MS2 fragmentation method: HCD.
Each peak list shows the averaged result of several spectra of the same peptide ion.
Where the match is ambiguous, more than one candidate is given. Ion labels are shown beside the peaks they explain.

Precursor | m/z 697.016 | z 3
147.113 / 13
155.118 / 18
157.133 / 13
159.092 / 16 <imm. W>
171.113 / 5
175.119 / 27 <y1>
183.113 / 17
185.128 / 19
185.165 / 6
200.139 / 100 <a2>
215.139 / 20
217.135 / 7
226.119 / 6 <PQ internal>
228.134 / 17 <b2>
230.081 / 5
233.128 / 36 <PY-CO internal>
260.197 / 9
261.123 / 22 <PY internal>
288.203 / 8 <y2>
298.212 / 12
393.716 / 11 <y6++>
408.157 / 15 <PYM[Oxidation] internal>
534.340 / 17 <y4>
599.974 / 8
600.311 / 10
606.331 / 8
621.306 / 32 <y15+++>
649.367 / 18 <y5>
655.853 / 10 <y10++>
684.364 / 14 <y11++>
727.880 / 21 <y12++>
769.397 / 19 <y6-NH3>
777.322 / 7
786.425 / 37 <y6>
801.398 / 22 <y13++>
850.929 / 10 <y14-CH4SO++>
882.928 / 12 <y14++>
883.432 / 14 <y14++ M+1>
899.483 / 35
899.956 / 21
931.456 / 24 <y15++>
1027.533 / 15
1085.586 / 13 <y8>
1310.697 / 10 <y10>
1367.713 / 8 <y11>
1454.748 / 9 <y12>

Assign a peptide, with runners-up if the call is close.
{"NIPYM[Oxidation]SGPQWLHDFVLR": "99%"}